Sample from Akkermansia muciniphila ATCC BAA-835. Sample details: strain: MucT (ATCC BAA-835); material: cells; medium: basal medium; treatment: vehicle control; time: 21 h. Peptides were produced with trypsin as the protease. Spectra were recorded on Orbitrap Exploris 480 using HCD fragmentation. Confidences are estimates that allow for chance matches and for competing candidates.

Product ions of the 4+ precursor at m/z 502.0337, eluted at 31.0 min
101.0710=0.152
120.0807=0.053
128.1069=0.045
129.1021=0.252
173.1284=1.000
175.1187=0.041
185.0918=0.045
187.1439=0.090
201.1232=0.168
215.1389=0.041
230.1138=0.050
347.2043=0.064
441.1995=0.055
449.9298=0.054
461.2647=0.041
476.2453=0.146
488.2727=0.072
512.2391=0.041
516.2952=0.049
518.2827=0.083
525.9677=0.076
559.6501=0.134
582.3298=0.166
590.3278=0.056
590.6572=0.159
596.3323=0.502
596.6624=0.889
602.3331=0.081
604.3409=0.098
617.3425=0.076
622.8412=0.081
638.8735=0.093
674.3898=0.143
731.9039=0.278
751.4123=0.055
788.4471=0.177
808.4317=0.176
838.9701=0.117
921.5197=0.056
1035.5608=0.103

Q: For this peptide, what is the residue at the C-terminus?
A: It is arginine (R).

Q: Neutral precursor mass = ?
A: 2004.106 Da, calculated as (m/z − 1.00728) × 4.

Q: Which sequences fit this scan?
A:
- TVQTLDALKNLGFKEATR (0.99)

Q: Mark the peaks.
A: a2 at 173.13, y13²⁺ at 731.90, y14²⁺ at 788.45, y7 at 808.43, b2 at 201.12, y10²⁺ at 582.33, Imm-Q at 101.07, y4 at 476.25, y12²⁺ at 674.39, y15³⁺ at 559.65, y15²⁺ at 838.97, y9 at 1035.56, y5 at 604.34, y11²⁺ at 638.87, int TL-CO at 187.14, y9²⁺ at 518.28, y16³⁺ at 602.33, y14³⁺ at 525.97, y13³⁺ at 488.27, y3 at 347.20, y8 at 921.52, y6 at 751.41, y12³⁺ at 449.93, Imm-F at 120.08, y4-NH3²⁺ at 230.11, int TL at 215.14, y1 at 175.12, y8²⁺ at 461.26

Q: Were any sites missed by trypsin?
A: 2, C-terminal to K9 and K14.

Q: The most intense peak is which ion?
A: At m/z 173.1284: a2, corresponding to the first 2 residues (TV), charge 1+, minus CO.